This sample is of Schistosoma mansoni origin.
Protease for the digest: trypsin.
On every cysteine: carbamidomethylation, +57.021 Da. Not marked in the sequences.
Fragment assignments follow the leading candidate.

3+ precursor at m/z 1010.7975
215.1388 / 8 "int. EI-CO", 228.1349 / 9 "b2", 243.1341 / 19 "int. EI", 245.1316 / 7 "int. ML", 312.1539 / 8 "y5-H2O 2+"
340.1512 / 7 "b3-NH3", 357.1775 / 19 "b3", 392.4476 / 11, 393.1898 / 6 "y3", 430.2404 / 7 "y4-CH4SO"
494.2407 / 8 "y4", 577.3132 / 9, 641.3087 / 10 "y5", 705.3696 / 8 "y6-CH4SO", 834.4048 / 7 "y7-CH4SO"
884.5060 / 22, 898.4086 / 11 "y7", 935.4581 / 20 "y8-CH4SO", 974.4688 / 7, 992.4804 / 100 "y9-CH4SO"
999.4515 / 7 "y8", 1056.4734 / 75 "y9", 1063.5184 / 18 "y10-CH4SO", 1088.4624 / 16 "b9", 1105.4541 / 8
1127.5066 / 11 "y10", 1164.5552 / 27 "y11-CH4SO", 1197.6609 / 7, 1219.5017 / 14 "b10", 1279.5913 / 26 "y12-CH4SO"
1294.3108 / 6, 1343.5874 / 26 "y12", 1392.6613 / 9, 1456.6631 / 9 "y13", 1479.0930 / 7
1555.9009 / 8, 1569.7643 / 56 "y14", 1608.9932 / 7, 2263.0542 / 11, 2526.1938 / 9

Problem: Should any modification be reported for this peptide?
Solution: Yes, it has oxidation on M25.

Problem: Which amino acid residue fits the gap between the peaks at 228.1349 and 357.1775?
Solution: Subtraction gives 129.0426, which matches the residue mass of glutamate (E) (129.0426).

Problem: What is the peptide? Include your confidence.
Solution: QVEIDSQQCMLEILDTAGTEQFTAM[+15.9949]R
Conf.: high
Other contenders: -